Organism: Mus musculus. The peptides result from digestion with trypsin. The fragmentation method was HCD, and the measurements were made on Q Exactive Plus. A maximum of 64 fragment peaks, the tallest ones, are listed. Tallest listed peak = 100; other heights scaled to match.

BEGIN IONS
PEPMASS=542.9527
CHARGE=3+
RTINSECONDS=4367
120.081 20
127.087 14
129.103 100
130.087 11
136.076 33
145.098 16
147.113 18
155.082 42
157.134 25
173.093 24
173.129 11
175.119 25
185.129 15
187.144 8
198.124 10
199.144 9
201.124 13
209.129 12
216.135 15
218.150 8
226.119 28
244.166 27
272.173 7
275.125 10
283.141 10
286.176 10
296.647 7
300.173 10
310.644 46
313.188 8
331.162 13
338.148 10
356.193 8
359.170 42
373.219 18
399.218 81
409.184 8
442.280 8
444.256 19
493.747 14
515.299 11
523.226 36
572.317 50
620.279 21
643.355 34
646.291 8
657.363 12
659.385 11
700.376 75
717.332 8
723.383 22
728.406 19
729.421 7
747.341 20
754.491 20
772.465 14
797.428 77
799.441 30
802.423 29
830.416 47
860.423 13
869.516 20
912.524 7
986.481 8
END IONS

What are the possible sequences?
AEHAGGPPLPGAGAAPTR
Match confidence: 99%
Other possibilities: none

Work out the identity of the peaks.
internal-GP-CO at 127.087, internal-GP at 155.082, a2 at 173.093, y1 at 175.119, internal-PGA at 226.119, internal-AGGP at 283.141, b7²⁺ at 310.644, b3 at 338.148, y3-NH3 at 356.193, b8²⁺ at 359.170, y3 at 373.219, y9²⁺ at 399.218, b4 at 409.184, y4 at 444.256, y5 at 515.299, b6 at 523.226, y6 at 572.317, b7 at 620.279, y7 at 643.355, y8 at 700.376, b8 at 717.332, y9 at 797.428, a9 at 802.423, b9 at 830.416
Likely interfering peptide: TALAATNPAVR [z=2] - b3 at 286.176, y4 at 442.280, y7 at 728.406, y8 at 799.441, y9 at 912.524